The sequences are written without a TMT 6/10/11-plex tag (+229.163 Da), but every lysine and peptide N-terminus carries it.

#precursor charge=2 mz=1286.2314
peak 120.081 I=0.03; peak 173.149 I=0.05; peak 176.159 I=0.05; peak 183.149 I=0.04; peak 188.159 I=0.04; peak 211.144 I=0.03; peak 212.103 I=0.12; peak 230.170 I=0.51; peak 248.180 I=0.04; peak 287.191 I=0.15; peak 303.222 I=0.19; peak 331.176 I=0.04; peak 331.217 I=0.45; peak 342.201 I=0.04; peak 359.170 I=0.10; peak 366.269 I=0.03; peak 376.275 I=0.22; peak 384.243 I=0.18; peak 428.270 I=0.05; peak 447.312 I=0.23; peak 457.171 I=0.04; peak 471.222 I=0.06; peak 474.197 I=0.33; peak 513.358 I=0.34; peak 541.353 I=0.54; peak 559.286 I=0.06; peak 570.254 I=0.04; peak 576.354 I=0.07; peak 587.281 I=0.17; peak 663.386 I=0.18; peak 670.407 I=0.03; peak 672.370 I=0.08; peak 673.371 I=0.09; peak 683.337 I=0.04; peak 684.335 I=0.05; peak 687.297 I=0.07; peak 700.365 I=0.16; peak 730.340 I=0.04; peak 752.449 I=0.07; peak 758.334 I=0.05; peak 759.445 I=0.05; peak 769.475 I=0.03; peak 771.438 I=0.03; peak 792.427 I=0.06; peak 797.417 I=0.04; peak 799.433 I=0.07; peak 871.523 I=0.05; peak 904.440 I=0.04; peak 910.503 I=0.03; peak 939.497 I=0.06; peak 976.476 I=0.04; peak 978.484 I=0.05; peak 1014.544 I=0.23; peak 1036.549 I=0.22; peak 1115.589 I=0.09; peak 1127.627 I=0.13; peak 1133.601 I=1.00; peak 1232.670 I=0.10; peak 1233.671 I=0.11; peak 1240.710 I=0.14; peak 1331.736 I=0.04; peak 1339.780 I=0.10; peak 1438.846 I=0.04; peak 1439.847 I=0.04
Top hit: TPIPNFDLLVVPPFESEAK (confidence 99%)
Mods: only the fixed ones
Molecular formula: C116[13C]8H193N23[15N]2O33
Monoisotopic mass: 2570.4402 Da
Precursor mass error: +3.1 ppm
Bond coverage: 16 of 18
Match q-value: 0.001
From protein: non-specific serine/threonine protein kinase (Nak, Q9U485)
Ion assignments:
mz,ion
120.081,F immonium
183.149,internal PI-CO
211.144,internal PI
212.103,internal PN
230.170,tag ion
303.222,a1
331.217,b1
342.201,internal DLL
359.170,internal PNF
376.275,y1
428.270,b2
447.312,y2
471.222,internal PPFE
474.197,internal PNFD
513.358,a3
541.353,b3
576.354,y3
587.281,internal PNFDL
663.386,y4
684.335,internal PIPNFD
687.297,internal PPFESE
700.365,internal PNFDLL
752.449,b5
792.427,y5
910.503,y14++
939.497,y6
1014.544,b7
1036.549,y7
1115.589,y8-H2O
1127.627,b8
1133.601,y8
1232.670,y9
1233.671,y9 13C
1240.710,b9
1331.736,y10
1339.780,b10
1438.846,b11
1439.847,b11 13C

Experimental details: The sample under study is from Drosophila melanogaster. Sample details: run type: fraction series; strain: w1118; material: thorax (skeletal muscle), male; mixed conditions: age 1 week and 8 weeks; fraction: 2. Proteins were cut into peptides with trypsin. Instrument used: Orbitrap Fusion. Fragmentation used: HCD.